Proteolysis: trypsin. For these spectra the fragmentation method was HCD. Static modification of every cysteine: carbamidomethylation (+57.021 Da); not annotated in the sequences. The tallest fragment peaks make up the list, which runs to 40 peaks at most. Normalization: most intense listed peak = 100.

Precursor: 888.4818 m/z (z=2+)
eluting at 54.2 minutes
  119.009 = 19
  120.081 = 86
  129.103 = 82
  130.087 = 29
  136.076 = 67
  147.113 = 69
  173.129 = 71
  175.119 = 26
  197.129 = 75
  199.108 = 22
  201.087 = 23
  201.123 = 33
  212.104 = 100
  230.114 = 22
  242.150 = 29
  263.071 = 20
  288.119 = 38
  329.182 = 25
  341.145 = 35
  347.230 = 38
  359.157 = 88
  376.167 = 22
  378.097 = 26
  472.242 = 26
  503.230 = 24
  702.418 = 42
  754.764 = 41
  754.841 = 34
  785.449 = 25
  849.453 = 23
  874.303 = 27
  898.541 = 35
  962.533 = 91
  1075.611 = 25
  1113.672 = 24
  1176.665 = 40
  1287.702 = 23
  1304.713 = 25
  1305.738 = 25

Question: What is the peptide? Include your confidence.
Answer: ASAELQTLLM(ox)NQLTVK 0.99

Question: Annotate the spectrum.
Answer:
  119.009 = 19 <?>
  120.081 = 86 <?>
  129.103 = 82 <y1-H2O>
  130.087 = 29 <y1-NH3>
  136.076 = 67 <?>
  147.113 = 69 <y1>
  173.129 = 71 <internal TV-CO>
  175.119 = 26 <?>
  197.129 = 75 <?>
  199.108 = 22 <?>
  201.087 = 23 <internal AE>
  201.123 = 33 <internal TV>
  212.104 = 100 <b3-H2O>
  230.114 = 22 <b3>
  242.150 = 29 <internal LQ>
  263.071 = 20 <?>
  288.119 = 38 <internal SAE>
  329.182 = 25 <?>
  341.145 = 35 <b4-H2O>
  347.230 = 38 <y3>
  359.157 = 88 <b4>
  376.167 = 22 <?>
  378.097 = 26 <?>
  472.242 = 26 <b5>
  503.230 = 24 <internal LM(ox)NQ>
  702.418 = 42 <y6>
  754.764 = 41 <?>
  754.841 = 34 <?>
  785.449 = 25 <y7-CH4SO>
  849.453 = 23 <y7>
  874.303 = 27 <?>
  898.541 = 35 <y8-CH4SO>
  962.533 = 91 <y8>
  1075.611 = 25 <y9>
  1113.672 = 24 <?>
  1176.665 = 40 <y10>
  1287.702 = 23 <y11-NH3>
  1304.713 = 25 <y11>
  1305.738 = 25 <?>

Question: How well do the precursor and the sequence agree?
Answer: The deviation from the calculated m/z of 888.4822 is -0.5 ppm.

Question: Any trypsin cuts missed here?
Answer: None present.

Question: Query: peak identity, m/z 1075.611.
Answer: Peak at m/z 1075.611, assigned y9: the last 9 residues (LLMNQLTVK), charge 1+.